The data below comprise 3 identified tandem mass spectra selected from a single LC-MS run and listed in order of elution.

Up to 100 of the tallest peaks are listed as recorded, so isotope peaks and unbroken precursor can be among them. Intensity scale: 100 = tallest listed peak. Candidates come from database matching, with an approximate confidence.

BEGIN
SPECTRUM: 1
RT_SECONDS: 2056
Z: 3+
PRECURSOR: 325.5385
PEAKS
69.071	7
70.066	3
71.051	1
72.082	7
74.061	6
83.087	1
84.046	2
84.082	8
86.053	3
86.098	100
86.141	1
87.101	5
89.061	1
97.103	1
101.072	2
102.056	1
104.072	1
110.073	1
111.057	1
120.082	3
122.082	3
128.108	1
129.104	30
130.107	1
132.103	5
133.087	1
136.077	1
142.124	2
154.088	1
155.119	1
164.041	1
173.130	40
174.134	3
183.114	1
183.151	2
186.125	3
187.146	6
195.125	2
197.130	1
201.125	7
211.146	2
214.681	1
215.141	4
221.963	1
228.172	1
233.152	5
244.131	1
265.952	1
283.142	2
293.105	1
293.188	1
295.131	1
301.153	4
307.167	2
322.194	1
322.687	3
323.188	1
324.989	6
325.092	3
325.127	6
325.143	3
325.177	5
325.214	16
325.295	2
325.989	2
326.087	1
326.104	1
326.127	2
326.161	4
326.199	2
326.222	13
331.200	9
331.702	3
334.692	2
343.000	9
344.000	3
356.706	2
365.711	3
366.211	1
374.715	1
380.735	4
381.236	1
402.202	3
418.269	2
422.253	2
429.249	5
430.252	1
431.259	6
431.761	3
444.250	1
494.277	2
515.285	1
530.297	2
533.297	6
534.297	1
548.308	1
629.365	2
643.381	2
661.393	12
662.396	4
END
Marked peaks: {"72.082": "immonium V", "74.061": "immonium T", "84.082": "immonium K-NH3", "86.098": "immonium L/I", "87.101": "immonium L/I iso1", "132.103": "y1", "186.125": "internal GK", "187.146": "a2", "197.130": "b2-H2O", "201.125": "y4-NH3^2+", "215.141": "b2", "228.172": "internal VK", "233.152": "y2", "244.131": "internal KD", "301.153": "internal KDG", "322.194": "y6-H2O^2+", "322.687": "y6-NH3^2+", "323.188": "y6-NH3^2+ iso1", "331.200": "y6^2+", "331.702": "y6^2+ iso1", "380.735": "y7^2+", "381.236": "y7^2+ iso1", "402.202": "internal DGKT", "418.269": "y4", "422.253": "b8^2+", "429.249": "internal KDGK", "430.252": "internal KDGK iso1", "431.259": "y8^2+", "431.761": "y8^2+ iso1", "444.250": "internal TVKD", "515.285": "y5-H2O", "533.297": "y5", "534.297": "y5 iso1", "643.381": "y6-H2O", "661.393": "y6", "662.396": "y6 iso1"}
Best match: ITVKDGKTL
How sure: 90%
PTMs: none
Precursor error: +13.2 ppm
Share of listed intensity explained: 51%
Bond coverage: 7 of 8

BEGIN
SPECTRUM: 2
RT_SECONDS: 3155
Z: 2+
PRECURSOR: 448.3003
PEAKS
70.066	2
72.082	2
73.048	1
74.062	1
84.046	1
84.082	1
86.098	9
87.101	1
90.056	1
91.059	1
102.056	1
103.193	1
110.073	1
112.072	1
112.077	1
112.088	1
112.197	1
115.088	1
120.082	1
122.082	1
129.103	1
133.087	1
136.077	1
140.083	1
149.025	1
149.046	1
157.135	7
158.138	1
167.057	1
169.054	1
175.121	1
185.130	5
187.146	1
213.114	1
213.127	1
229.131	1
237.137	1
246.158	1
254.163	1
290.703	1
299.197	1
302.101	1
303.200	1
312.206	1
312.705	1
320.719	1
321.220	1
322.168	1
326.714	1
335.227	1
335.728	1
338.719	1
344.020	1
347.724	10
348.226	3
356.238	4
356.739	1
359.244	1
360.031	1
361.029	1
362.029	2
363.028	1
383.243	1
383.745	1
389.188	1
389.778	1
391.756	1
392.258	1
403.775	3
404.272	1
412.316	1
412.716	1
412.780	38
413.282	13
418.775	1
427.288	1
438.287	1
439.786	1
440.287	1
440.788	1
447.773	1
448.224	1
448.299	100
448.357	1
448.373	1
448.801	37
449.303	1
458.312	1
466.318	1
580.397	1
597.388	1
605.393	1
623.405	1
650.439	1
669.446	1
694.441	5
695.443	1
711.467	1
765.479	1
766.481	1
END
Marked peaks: {"70.066": "immonium P", "72.082": "immonium V", "86.098": "immonium L/I", "87.101": "immonium L/I iso1", "90.056": "y1", "112.088": "immonium R-NH3", "157.135": "a2", "158.138": "a2 iso1", "185.130": "b2", "229.131": "y2-NH3", "246.158": "y2", "254.163": "internal PR", "299.197": "y5-NH3^2+", "347.724": "y6-NH3^2+", "348.226": "y6-NH3^2+ iso1", "356.238": "y6^2+", "356.739": "y6^2+ iso1", "359.244": "y3", "383.243": "y7-NH3^2+", "383.745": "y7-NH3^2+ iso1", "391.756": "y7^2+", "392.258": "y7^2+ iso1", "403.775": "b7^2+", "404.272": "b7^2+ iso1", "438.287": "b4", "439.786": "parent-NH3^2+", "440.287": "parent-NH3^2+ iso1", "440.788": "parent-NH3^2+ iso2", "448.299": "parent^2+", "448.801": "parent^2+ iso1", "449.303": "parent^2+ iso2", "458.312": "y4", "466.318": "internal PRVL", "597.388": "y5-NH3", "650.439": "b6", "694.441": "y6-NH3", "695.443": "y6-NH3 iso1", "711.467": "y6", "765.479": "y7-NH3", "766.481": "y7-NH3 iso1"}
Best match: LAPRVLRA
How sure: 95%
PTMs: none
Precursor error: +10.8 ppm
Share of listed intensity explained: 71%
Bond coverage: 6 of 7
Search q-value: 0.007

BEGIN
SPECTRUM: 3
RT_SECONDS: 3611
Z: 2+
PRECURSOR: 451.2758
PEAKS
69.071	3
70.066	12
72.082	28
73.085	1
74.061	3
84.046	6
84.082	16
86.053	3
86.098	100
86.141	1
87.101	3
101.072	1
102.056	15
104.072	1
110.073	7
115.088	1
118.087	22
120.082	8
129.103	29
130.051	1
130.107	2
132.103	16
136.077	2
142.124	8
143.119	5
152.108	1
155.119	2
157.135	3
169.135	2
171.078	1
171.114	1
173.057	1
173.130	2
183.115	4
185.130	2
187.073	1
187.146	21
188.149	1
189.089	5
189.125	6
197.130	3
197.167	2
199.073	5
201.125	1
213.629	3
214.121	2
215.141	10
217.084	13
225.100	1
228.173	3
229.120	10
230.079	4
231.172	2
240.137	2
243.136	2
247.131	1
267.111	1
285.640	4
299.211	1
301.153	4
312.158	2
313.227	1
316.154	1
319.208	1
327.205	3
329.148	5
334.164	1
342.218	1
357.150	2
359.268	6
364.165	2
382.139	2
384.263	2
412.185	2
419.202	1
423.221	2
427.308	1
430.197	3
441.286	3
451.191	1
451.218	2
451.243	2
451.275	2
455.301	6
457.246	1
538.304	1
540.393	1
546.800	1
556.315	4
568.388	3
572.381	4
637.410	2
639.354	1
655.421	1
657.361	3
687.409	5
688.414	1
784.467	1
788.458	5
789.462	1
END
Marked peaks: {"72.082": "immonium V", "73.085": "immonium V iso1", "74.061": "immonium T", "84.082": "immonium K-NH3", "86.098": "immonium L/I", "87.101": "immonium L/I iso1", "132.103": "y1", "187.146": "a2", "188.149": "a2 iso1", "197.130": "b2-H2O", "214.121": "internal GGV", "215.141": "b2", "230.079": "internal DGG", "231.172": "y2", "312.158": "b3-H2O", "329.148": "internal DGGV", "342.218": "internal GGVK", "359.268": "y3", "384.263": "internal GVKV", "451.275": "parent^2+", "572.381": "y6", "687.409": "y7", "688.414": "y7 iso1", "788.458": "y8", "789.462": "y8 iso1"}
Best match: ITDGGVKVL
How sure: 90%
PTMs: none
Precursor error: +10.0 ppm
Share of listed intensity explained: 47%
Bond coverage: 6 of 8
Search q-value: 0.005

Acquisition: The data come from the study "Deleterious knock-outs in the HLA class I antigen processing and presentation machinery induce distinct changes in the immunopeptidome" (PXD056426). Material from Homo sapiens was analysed. Conditions of this sample: strain: HAP1; material: cultured cells; extract: HLA class I immunopeptides (W6/32 immunoprecipitation). Protease digestion: not performed. The mass spectrometer used was Q Exactive HF, with HCD as the fragmentation method.